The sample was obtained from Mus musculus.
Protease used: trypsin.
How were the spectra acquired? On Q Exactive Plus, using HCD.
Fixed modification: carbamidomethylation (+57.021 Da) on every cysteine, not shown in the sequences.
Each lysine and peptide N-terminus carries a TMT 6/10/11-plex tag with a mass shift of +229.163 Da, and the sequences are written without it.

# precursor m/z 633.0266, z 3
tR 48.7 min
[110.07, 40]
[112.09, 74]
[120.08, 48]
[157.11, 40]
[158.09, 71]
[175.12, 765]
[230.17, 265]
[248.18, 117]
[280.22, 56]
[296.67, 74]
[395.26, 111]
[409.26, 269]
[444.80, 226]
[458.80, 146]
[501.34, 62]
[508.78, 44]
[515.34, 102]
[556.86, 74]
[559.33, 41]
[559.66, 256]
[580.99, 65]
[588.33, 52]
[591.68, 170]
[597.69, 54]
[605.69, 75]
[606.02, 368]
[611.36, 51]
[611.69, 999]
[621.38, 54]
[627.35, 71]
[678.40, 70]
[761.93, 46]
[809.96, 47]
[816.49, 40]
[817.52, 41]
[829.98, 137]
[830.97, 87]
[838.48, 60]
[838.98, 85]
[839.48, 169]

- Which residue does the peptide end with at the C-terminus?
  R, that is, arginine.

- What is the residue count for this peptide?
  11 residues.

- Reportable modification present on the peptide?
  Yes, report oxidation on M6.

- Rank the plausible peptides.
  KTEVLM[Oxidation]ENFRR - 0.99

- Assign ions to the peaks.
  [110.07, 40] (unassigned)
[112.09, 74] (imm R-NH3)
[120.08, 48] (imm F)
[157.11, 40] (y1-H2O)
[158.09, 71] (y1-NH3)
[175.12, 765] (y1)
[230.17, 265] (whole tag)
[248.18, 117] (unassigned)
[280.22, 56] (unassigned)
[296.67, 74] (y4 2+)
[395.26, 111] (unassigned)
[409.26, 269] (b3 2+)
[444.80, 226] (unassigned)
[458.80, 146] (b4 2+)
[501.34, 62] (unassigned)
[508.78, 44] (unassigned)
[515.34, 102] (b5 2+)
[556.86, 74] (unassigned)
[559.33, 41] (unassigned)
[559.66, 256] (unassigned)
[580.99, 65] (unassigned)
[588.33, 52] (unassigned)
[591.68, 170] (unassigned)
[597.69, 54] (unassigned)
[605.69, 75] (unassigned)
[606.02, 368] (unassigned)
[611.36, 51] (unassigned)
[611.69, 999] (parent-CH4SO 3+)
[621.38, 54] (unassigned)
[627.35, 71] (parent-NH3 3+)
[678.40, 70] (unassigned)
[761.93, 46] (unassigned)
[809.96, 47] (unassigned)
[816.49, 40] (unassigned)
[817.52, 41] (b3)
[829.98, 137] (unassigned)
[830.97, 87] (unassigned)
[838.48, 60] (unassigned)
[838.98, 85] (unassigned)
[839.48, 169] (unassigned)